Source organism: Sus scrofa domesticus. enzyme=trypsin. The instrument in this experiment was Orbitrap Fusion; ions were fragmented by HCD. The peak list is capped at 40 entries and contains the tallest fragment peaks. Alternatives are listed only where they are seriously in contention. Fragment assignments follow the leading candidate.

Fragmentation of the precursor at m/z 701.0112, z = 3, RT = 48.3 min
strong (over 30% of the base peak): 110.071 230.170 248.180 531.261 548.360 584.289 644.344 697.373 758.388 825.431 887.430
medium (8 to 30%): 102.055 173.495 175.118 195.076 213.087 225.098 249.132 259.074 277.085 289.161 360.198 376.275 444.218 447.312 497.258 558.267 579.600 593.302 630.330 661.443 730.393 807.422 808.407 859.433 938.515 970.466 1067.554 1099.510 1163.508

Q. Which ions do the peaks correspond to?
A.
- 175.118: y1
- 289.161: y2
- 360.198: y3
- 497.258: y4
- 249.132: y4²⁺
- 584.289: y5
- 697.373: y6
- 825.431: y7
- 938.515: y8
- 1067.554: y9
- 531.261: b3
- 644.344: b4
- 758.388: b5
- 887.430: b6
- 1163.508: b8
- 807.422: y7-H2O
- 808.407: y7-NH3
- 970.466: b7-CH4SO
- 1099.510: b8-CH4SO
- 730.393: a5
- 859.433: a6
- 225.098: internal SH
- 259.074: internal EM[Oxidation]-H2O
- 277.085: internal EM[Oxidation]
- 102.055: imm(E)
- 110.071: imm(H)
- 230.170: intact tag

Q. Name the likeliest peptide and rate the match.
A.
1) [TMT6plex]-EGDLNEM[Oxidation]EIQLSHANR	very high